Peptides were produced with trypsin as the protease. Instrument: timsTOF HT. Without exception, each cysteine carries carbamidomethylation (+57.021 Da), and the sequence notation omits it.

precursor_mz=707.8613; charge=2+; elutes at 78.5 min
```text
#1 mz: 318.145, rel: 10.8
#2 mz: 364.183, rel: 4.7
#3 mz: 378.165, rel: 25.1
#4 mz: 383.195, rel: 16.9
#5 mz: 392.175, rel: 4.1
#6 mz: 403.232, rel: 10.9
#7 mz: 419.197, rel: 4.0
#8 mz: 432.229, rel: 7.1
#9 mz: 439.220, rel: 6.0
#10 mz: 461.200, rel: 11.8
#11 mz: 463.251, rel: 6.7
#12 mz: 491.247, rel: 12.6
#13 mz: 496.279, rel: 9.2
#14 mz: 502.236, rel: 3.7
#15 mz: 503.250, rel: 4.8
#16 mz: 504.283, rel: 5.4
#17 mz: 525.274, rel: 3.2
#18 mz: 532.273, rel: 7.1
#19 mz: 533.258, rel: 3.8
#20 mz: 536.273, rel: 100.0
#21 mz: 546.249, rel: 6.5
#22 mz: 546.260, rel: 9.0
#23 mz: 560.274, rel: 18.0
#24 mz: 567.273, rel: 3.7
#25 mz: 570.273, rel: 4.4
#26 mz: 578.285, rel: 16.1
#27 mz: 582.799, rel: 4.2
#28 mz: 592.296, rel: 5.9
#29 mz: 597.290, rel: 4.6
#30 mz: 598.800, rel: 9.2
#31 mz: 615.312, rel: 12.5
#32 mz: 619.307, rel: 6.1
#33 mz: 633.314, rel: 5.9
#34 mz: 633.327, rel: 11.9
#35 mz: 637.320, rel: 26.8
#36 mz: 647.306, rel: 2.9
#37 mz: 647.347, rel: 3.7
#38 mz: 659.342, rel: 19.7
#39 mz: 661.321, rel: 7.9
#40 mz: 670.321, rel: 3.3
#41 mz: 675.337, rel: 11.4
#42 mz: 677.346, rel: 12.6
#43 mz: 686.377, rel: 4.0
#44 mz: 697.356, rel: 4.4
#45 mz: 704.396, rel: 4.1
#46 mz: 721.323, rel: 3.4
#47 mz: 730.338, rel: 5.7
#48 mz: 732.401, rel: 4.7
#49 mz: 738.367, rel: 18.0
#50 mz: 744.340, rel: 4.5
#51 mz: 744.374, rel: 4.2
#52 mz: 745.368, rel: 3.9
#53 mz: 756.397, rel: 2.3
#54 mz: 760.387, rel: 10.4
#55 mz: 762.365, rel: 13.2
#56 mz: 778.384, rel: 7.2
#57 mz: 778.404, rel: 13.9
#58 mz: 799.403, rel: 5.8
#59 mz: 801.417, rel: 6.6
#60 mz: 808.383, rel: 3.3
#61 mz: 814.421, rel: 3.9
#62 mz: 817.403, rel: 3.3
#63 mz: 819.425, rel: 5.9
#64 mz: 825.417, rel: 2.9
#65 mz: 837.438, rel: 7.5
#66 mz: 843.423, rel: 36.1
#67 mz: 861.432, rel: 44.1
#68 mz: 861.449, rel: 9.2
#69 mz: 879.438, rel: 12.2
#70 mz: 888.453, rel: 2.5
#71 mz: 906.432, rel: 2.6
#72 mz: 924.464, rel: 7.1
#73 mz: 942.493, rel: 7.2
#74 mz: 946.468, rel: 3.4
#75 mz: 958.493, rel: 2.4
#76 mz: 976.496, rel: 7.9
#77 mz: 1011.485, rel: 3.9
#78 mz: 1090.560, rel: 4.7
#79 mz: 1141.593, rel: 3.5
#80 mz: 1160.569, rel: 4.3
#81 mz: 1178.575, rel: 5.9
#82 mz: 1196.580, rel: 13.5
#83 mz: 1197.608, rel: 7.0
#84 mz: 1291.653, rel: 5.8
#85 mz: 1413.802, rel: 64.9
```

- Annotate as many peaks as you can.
  439.220 y4; 536.273 y5; 637.320 y6; 738.367 y7; 837.438 y8; 924.464 y9; 378.165 b3; 491.247 b4; 578.285 b5; 677.346 b6; 778.404 b7; 879.438 b8; 976.496 b9; 1196.580 b11; 619.307 y6-H2O; 819.425 y8-H2O; 560.274 b5-H2O; 659.342 b6-H2O; 760.387 b7-H2O; 861.432 b8-H2O; 958.493 b9-H2O; 1178.575 b11-H2O; 1291.653 b12-H2O; 463.251 a4; 318.145 internal PYG

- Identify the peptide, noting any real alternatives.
  VDYLSVTTPYGIS (very high)

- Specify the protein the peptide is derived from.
  Capsid and scaffold protein (A0A6M4B771, Pseudomonas phage), residues 270 to 282.

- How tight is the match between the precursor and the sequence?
  Since the calculated m/z is 707.8587, the error works out to +3.7 ppm.